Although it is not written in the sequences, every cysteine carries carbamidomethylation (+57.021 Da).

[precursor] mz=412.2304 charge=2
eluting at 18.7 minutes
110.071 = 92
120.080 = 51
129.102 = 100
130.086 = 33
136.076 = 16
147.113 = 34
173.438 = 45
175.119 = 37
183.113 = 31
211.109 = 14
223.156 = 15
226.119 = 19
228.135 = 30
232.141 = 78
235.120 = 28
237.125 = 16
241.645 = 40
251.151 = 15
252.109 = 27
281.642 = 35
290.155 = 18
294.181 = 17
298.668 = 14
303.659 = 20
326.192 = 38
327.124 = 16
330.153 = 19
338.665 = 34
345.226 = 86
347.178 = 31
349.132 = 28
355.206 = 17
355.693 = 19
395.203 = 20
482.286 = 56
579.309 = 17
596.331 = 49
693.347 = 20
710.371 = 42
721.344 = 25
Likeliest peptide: LNNHIGR [0.99]
Chemical formula: C34H58N14O10 | Error: +0.3 ppm | Share of listed intensity explained: 51% | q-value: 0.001 | Protein match: Glucose-1-phosphate adenylyltransferase (glgC, Q8RF63) | Taxon: Fusobacterium nucleatum | Measured neutral mass: 822.446 Da | Termini: one end was not made by the enzyme
Fragment ions: [(110.071, "immonium H"), (175.119, "y(1)"), (211.109, "b(2)-NH3"), (223.156, "int(HI-CO)"), (228.135, "b(2)"), (232.141, "y(2)"), (241.645, "y(4) 2+"), (251.151, "int(HI)"), (252.109, "int(NH)"), (290.155, "y(5)-NH3 2+"), (298.668, "y(5) 2+"), (345.226, "y(3)"), (347.178, "y(6)-NH3 2+"), (355.693, "y(6) 2+"), (482.286, "y(4)"), (596.331, "y(5)"), (693.347, "y(6)-NH3"), (710.371, "y(6)")]

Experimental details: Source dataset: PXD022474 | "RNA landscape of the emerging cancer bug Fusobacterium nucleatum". The sample was prepared from Fusobacterium nucleatum subsp. nucleatum ATCC 23726. Experimental condition: strain: ATCC 23726. The protein sample was treated with trypsin for digestion. MS/MS on Orbitrap Fusion, fragmentation by HCD.